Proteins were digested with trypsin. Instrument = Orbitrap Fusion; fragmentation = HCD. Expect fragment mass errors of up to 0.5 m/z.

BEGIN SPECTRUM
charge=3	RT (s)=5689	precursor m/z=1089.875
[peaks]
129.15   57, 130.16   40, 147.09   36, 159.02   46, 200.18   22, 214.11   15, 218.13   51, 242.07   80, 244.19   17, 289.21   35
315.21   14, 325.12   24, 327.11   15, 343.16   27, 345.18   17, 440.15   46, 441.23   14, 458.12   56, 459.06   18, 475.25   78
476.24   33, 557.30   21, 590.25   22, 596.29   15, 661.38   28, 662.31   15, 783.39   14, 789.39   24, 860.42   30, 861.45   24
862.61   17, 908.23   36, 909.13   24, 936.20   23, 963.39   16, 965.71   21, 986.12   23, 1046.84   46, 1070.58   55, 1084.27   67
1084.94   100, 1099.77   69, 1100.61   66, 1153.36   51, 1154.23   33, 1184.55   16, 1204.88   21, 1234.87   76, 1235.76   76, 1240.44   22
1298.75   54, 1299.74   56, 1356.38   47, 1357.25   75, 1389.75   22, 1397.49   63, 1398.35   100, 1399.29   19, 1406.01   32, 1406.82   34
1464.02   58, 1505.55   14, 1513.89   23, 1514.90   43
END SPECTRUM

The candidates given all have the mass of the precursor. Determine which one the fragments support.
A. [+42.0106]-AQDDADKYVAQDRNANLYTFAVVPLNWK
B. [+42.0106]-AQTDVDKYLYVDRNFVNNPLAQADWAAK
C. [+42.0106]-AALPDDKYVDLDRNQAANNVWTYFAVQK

B, that is, [+42.0106]-AQTDVDKYLYVDRNFVNNPLAQADWAAK.

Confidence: 99%
Ions assigned:
b2	242.07
y4	475.25
y21^2	1234.87
b18^2	1099.77
b24^2	1397.49
y1-H2O	129.15
b4	458.12
y10	1070.58
y22^2 or y12	1298.75
y2	218.13
y20^2	1153.36
y23^2	1356.38
b4-H2O	440.15
imm(W)	159.02
y1	147.09
y16^2	908.23
y3	289.21
y4 iso1	476.24
y24^2	1406.01
y8	860.42
y6	661.38
b3	343.16
b3-H2O	325.12
y7	789.39
b15^2	936.20
y26^2	1513.89
y2-H2O	200.18
b21^2	1240.44
y5	590.25
y17^2	965.71
b20^2	1204.88
b5	557.30
b4 iso1	459.06
b8	963.39
y11	1184.55
y6 iso1	662.31
a2	214.11
b4-H2O iso1	441.23
a3	315.21
b7-NH3	783.39